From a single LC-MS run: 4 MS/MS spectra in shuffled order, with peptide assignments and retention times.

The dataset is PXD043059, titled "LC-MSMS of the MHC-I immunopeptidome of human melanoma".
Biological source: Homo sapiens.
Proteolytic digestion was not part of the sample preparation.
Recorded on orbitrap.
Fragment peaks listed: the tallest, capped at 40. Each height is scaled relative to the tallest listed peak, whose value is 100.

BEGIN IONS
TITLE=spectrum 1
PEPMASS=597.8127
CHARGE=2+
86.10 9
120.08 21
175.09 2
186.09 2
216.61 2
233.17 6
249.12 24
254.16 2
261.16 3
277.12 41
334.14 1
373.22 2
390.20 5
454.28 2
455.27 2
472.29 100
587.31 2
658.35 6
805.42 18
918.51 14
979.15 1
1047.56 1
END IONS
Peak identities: 472.29 -> y4 | 587.31 -> y5 | 658.35 -> y6 | 805.42 -> y7 | 918.51 -> y8 | 277.12 -> b2 | 390.20 -> b3 | 454.28 -> y4-H2O | 455.27 -> y4-NH3 | 249.12 -> a2 | 233.17 -> internal IF-CO | 254.16 -> internal PR | 261.16 -> internal IF | 334.14 -> internal FAD | 86.10 -> Imm-L/I | 120.08 -> Imm-F
Shortlist:
1) FEIFADPRTV: confident, 99%
RT: 79.9 min

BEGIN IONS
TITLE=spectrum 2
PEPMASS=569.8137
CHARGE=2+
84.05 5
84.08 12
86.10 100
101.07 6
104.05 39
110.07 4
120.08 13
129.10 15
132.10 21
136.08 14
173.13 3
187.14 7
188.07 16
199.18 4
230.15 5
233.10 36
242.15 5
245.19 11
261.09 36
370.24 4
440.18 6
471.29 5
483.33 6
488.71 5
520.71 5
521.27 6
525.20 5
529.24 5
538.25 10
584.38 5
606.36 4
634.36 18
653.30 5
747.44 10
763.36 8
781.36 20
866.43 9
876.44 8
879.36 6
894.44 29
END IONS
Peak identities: 132.10 -> y1 | 245.19 -> y2 | 261.09 -> b2 | 525.20 -> b4 | 653.30 -> b5 | 781.36 -> b6 | 894.44 -> b7 | 876.44 -> b7-H2O | 233.10 -> a2 | 230.15 -> internal TK | 242.15 -> internal QL | 370.24 -> internal KQL | 471.29 -> internal TKQL | 483.33 -> internal KQLI | 521.27 -> internal YTKQ | 84.08 -> Imm-K-NH3 | 86.10 -> Imm-L/I | 101.07 -> Imm-Q | 104.05 -> Imm-M | 136.08 -> Imm-Y
Shortlist:
1) MEYTKQLIL: confident, 99%
RT: 71.6 min

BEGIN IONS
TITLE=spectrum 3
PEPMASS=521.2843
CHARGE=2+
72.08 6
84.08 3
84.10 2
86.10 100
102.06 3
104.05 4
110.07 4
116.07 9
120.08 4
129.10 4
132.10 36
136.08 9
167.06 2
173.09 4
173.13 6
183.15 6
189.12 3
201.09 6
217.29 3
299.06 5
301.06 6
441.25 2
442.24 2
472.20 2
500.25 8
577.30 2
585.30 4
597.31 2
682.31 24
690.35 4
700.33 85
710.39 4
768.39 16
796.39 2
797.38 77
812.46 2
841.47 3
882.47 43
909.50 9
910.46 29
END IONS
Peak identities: 132.10 -> y1 | 841.47 -> y7 | 201.09 -> b2 | 585.30 -> b5 | 700.33 -> b6 | 797.38 -> b7 | 910.46 -> b8 | 710.39 -> y6-H2O | 173.09 -> a2 | 882.47 -> a8 | 500.25 -> internal LRDD | 86.10 -> Imm-L/I | 102.06 -> Imm-E
Shortlist:
1) AELRDDPII: confident, 98%
RT: 61.3 min

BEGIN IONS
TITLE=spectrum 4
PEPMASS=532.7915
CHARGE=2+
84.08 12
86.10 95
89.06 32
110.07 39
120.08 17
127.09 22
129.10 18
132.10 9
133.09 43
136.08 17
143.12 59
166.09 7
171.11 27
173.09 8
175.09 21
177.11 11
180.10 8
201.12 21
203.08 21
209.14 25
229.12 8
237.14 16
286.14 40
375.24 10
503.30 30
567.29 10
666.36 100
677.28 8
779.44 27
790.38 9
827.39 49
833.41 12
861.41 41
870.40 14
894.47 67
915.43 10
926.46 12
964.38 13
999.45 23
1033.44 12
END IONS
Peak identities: 375.24 -> y3 | 503.30 -> y4 | 666.36 -> y5 | 779.44 -> y6 | 894.47 -> y7 | 171.11 -> b2 | 286.14 -> b3 | 143.12 -> a2 | 201.12 -> internal LD-CO | 229.12 -> internal LD | 86.10 -> Imm-L/I | 136.08 -> Imm-Y
Shortlist:
1) GLDIYQTRV: confident, 99%
RT: 61.7 min